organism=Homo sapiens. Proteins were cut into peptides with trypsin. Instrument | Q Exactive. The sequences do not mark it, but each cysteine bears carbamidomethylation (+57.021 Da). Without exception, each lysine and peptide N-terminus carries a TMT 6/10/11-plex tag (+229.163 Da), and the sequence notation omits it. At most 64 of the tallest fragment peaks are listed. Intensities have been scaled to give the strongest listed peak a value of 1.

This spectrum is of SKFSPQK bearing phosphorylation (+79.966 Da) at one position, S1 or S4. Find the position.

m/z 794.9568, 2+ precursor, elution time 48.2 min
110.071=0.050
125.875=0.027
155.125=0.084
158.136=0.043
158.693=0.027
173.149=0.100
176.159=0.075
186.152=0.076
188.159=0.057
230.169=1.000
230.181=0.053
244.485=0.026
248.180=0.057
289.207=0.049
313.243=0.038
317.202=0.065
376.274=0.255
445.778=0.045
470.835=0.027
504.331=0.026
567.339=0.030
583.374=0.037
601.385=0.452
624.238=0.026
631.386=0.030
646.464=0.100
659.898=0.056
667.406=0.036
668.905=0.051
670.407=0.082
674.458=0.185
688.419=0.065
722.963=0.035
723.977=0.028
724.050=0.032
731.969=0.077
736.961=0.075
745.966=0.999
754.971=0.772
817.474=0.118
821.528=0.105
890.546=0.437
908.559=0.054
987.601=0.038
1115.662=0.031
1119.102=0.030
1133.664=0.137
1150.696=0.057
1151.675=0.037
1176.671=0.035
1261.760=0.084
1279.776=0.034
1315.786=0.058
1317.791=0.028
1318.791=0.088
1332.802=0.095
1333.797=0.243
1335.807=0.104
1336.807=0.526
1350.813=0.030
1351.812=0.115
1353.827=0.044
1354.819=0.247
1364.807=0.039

Placement on S4 fits b1 at 317.202, b2 at 674.458 and b3 at 821.528; placement on S1 does not. The position is S4, as in SKFS[+79.9663]PQK.

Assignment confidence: high
Assigned peaks: whole tag (230.169); a1 (289.207); b1 (317.202); y1 (376.274); b4-H3PO4 2+ (445.778); y2 (504.331); y3-H2O (583.374); y3 (601.385); a2 (646.464); y4-H3PO4 (670.407); b2 (674.458); p-H3PO4 2+ (745.966); y5-H3PO4 (817.474); b3 (821.528); b4-H3PO4 (890.546); b5-H3PO4 (987.601); b6-H3PO4 (1115.662)